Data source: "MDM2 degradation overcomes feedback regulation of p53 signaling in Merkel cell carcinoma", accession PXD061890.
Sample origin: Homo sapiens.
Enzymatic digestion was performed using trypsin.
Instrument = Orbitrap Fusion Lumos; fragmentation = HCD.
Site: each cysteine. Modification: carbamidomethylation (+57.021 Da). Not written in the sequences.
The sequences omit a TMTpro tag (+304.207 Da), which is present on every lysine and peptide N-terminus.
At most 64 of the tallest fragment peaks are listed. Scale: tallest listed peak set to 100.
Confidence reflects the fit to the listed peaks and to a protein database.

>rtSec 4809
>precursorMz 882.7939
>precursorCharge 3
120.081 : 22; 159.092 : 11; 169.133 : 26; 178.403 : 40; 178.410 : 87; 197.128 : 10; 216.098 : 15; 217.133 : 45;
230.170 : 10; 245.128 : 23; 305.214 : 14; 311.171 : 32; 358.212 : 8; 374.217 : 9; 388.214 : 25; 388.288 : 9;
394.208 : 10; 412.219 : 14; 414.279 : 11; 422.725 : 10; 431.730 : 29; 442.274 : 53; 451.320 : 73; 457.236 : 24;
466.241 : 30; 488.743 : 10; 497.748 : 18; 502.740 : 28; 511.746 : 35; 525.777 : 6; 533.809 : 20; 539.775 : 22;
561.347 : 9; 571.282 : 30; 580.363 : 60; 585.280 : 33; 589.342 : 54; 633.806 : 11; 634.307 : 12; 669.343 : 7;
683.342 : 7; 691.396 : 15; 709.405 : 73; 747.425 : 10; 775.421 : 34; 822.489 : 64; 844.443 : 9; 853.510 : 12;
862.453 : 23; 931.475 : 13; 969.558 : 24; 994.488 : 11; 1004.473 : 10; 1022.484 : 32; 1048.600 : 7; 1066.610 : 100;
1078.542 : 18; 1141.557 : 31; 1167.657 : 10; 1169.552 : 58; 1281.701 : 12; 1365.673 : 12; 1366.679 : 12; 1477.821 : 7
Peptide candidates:
  HFWSCFPVNTPFLEEK (secure, 99%)
PTMs: only the fixed ones
Error: +0.0 ppm
Protein: General transcription factor IIH subunit 1 (GTF2H1, P32780)
Location: 474-489
Neutral mass: 2645.360 Da
What each peak is:
120.081 → imm(F)
159.092 → imm(W)
169.133 → internal PV-CO
197.128 → internal PV
216.098 → internal NT
217.133 → internal FP-CO
245.128 → internal FP
305.214 → tag ion
311.171 → internal PVN
358.212 → internal PFL
388.214 → b3++
412.219 → internal PVNT
414.279 → a1+
422.725 → b4-H2O++
431.730 → b4++
442.274 → b1+
451.320 → y1+
502.740 → b5-H2O++
511.746 → b5++
533.809 → y6++
561.347 → a2+
580.363 → y2+
585.280 → b6++
589.342 → b2+
633.806 → b7++
634.307 → b7++ M+1
683.342 → b8++
691.396 → y3-H2O+
709.405 → y3+
747.425 → a3+
775.421 → b3+
822.489 → y4+
844.443 → b4-H2O+
862.453 → b4+
969.558 → y5+
994.488 → a5+
1004.473 → b5-H2O+
1022.484 → b5+
1048.600 → y6-H2O+
1066.610 → y6+
1141.557 → a6+
1167.657 → y7+
1169.552 → b6+
1281.701 → y8+
1365.673 → b8+
1366.679 → b8+ M+1
1477.821 → y10+